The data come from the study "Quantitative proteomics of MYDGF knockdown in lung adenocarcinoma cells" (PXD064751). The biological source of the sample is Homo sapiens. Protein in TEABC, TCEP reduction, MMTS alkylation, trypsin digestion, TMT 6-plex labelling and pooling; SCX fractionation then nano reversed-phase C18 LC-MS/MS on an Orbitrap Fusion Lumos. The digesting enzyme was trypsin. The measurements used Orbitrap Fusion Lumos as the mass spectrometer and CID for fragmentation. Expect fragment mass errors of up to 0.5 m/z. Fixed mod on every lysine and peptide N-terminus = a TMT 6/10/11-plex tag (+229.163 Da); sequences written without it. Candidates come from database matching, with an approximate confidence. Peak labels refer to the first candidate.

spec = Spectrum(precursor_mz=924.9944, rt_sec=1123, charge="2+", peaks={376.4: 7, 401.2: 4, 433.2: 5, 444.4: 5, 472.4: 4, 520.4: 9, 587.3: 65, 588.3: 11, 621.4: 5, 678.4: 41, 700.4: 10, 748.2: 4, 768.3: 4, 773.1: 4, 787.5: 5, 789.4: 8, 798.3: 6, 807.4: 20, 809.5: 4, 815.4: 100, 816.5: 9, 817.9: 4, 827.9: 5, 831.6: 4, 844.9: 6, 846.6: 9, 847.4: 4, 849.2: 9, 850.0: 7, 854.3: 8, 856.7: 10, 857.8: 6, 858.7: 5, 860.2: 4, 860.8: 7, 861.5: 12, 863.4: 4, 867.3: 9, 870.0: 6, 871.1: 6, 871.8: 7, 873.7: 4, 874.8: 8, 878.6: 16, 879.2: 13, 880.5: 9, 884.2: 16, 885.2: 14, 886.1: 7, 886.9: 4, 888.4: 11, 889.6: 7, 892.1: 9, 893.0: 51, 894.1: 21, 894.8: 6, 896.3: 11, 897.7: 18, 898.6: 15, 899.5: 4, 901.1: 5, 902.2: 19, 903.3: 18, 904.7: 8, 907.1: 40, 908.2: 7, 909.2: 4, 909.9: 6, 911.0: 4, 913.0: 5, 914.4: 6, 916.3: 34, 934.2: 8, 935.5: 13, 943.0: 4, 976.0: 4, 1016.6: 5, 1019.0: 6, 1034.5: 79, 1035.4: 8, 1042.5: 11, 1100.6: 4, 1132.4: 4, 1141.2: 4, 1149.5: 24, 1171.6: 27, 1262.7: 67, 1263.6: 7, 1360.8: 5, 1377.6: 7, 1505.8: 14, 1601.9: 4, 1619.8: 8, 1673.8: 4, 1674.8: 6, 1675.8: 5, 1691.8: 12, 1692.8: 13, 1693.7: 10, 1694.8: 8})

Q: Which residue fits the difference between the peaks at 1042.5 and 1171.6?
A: The gap comes to 129.1. The residue that fits is glutamate (E), residue mass 129.0.

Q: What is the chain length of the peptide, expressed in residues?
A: 14 residues long.

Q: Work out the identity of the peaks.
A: y1+ +K (376.4), y2+ +G (433.2), y3+ +S (520.4), y4+ +T (621.4), y5+ +G (678.4), y6+ +E (807.4), y7+ +Q (935.5), y8+ +V (1034.5), y9+ +D (1149.5), y10+ +I (1262.7), y11+ +D (1377.6), y13+ +GA (1505.8), b2+ +NG (401.2), b3+ +A (472.4), b4+ +D (587.3), b5+ +I (700.4), b6+ +D (815.4), b7+ +V (914.4), b8+ +Q (1042.5), b9+ +E (1171.6), y6-H2O+ (789.4), y8-H2O+ (1016.6), b6-NH3+ (798.3), a3+ (444.4), prec-H2O++ (916.3), b4+ isotope (588.3), b6+ isotope (816.5), y8+ isotope (1035.4), y10+ isotope (1263.6)

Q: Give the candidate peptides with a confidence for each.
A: NGADIDVQEGTSGK
Reliability: 0.99

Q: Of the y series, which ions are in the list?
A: y1, y2, y3, y4, y5, y6, y7, y8, y9, y10, y11 and y13.

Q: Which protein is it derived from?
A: NF-kappa-B inhibitor epsilon (NFKBIE, O00221), residues 392 to 405.

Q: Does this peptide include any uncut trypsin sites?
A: Count: 0.

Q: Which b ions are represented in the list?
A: b2, b3, b4, b5, b6, b7, b8 and b9.